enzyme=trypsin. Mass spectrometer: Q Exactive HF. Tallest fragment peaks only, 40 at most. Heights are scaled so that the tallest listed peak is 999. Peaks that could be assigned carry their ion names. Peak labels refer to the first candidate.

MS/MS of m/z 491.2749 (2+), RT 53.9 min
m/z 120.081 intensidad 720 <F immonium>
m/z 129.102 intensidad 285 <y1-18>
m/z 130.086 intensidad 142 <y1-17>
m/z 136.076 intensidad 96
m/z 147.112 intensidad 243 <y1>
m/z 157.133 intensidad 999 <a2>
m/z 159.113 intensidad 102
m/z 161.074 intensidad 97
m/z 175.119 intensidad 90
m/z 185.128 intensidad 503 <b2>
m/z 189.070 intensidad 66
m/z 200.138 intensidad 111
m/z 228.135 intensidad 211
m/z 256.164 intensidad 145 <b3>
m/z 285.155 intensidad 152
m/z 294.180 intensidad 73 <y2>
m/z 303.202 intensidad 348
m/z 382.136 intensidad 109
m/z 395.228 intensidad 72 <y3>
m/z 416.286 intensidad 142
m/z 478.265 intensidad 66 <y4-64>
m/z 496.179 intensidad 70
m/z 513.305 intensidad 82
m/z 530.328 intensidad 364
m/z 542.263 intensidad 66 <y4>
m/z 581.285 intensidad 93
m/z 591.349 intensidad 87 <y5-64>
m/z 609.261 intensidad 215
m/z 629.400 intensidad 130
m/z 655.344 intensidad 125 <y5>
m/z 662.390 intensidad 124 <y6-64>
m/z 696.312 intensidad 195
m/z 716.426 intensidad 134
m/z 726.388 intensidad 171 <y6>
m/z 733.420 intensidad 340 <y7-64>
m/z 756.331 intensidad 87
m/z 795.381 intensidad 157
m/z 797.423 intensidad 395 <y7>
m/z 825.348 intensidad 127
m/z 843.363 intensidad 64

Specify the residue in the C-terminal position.
Lysine, written K.

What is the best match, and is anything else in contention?
ALAAIM[Oxidation]TFK (99%)